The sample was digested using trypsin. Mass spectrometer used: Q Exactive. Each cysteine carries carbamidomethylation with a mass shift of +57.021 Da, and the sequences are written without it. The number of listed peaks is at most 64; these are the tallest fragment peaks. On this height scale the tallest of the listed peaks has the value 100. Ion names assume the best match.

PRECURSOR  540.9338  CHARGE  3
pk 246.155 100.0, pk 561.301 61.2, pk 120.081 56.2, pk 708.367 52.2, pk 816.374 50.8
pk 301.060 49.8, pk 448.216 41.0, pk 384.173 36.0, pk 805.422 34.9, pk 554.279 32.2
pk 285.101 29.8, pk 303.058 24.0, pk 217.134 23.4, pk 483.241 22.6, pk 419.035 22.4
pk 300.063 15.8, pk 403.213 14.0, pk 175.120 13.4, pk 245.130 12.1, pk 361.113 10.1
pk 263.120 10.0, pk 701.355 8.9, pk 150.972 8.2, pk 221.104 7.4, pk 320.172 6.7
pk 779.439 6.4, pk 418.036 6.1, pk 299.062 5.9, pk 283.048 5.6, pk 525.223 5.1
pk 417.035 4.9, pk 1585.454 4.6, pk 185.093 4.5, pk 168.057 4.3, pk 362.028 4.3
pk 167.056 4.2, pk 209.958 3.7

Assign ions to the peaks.
y1 +R at 175.120; y2 +A at 246.155; y4 +SD at 448.216; y5 +L at 561.301; y6 +F at 708.367; y7 +P at 805.422; y7++ at 403.213; b2 +M[+15.9949]H at 285.101; b3 +V at 384.173; b4 +V at 483.241; b5 +A at 554.279; b6 +F at 701.355; b7 +D at 816.374; b2-CH4SO at 221.104; b3-CH4SO at 320.172; int. PF-CO at 217.134; int. PF at 245.130; F immonium at 120.081

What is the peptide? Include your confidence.
M[+15.9949]HVVAFDPFLSDAR (confident, 98%)

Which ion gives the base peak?
You are looking at y2 at m/z 246.155, which corresponds to the last 2 residues (AR), charge 1+.

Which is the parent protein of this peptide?
D-3-phosphoglycerate dehydrogenase (serA-1, Q57BJ5), residues 167 to 180.

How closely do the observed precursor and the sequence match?
The calculated value is m/z 540.9328, and the resulting error is +1.8 ppm.